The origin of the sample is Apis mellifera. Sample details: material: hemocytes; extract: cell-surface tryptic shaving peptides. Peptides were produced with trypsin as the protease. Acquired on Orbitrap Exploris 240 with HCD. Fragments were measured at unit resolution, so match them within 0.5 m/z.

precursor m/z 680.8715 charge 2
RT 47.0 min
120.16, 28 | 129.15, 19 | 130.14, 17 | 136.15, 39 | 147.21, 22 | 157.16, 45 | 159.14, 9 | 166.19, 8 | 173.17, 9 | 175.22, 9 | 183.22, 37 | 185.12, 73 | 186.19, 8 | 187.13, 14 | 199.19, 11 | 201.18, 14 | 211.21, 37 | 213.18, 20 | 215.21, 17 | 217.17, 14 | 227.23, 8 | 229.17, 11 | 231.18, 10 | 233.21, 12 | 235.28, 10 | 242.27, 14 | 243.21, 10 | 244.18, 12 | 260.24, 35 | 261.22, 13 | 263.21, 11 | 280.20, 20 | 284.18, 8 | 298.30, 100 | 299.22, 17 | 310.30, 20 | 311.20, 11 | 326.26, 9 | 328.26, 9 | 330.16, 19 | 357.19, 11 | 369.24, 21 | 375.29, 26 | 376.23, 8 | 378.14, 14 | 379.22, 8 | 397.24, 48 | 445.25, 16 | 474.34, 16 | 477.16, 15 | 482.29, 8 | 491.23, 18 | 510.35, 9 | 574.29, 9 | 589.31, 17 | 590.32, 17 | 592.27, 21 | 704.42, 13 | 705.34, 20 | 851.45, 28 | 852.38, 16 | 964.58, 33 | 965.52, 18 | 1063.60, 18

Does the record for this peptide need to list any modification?
No, nothing to report.

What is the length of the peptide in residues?
Residues: 12.

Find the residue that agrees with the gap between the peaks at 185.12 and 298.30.
The step is 113.18; leucine or isoleucine (L/I) has residue mass 113.08 and matches it.

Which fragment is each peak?
ion	m/z
y1 +K	147.21
y2 +I	260.24
y3 +D	375.29
y4 +V	474.34
y5 +D	589.31
y6 +D	704.42
y7 +F	851.45
y8 +I	964.58
y9 +V	1063.60
b2 +SP	185.12
b3 +L	298.30
b4 +V	397.24
b5 +I	510.35
y1-H2O	129.15
y2-H2O	242.27
b3-H2O	280.20
a2	157.16
a4	369.24
a5	482.29
imm F	120.16
y3 13C	376.23
y7 13C	852.38
y8 13C	965.52

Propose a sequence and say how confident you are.
SPLVIFDDVDIK
Conf.: 99%

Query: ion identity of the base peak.
The ion b3 accounts for m/z 298.30: the first 3 residues (SPL), charge 1+.

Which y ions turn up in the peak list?
y1, y2, y3, y4, y5, y6, y7, y8 and y9.

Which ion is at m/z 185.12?
It is b2 at m/z 185.12: the first 2 residues (SP), charge 1+.

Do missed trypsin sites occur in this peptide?
None were missed.